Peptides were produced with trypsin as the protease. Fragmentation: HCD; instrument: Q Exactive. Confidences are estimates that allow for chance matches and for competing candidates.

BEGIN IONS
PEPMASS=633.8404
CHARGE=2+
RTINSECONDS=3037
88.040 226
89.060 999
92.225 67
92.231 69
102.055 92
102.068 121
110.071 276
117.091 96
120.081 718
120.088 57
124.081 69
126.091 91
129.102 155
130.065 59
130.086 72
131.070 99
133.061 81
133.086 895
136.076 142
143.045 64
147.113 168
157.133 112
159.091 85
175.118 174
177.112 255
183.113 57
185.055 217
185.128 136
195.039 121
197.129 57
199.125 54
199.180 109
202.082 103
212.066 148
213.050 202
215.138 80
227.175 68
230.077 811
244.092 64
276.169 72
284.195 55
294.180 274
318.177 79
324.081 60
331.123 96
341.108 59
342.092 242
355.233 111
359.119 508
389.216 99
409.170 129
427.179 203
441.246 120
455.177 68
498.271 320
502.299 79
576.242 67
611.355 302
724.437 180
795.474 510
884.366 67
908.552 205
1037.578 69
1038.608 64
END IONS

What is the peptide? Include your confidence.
{"DNEIAIIGFFK": "99%"}

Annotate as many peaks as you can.
a1 88.040, Imm-E 102.055, Imm-F 120.081, y1-H2O 129.102, y1-NH3 130.086, y1 147.113, internal-IA-CO 157.133, internal-IA 185.128, internal-II-CO 199.180, a2 202.082, b2-H2O 212.066, b2-NH3 213.050, internal-II 227.175, b2 230.077, internal-NE 244.092, y2-H2O 276.169, internal-IIG 284.195, y2 294.180, a3 331.123, b3-H2O 341.108, b3-NH3 342.092, internal-AIIG 355.233, b3 359.119, y3 441.246, b4-NH3 455.177, y4 498.271, y5 611.355, y6 724.437, y7 795.474, y8 908.552

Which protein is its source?
Protein disulfide-isomerase (Pdi, P54399), residues 152 to 162.

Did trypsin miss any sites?
None present.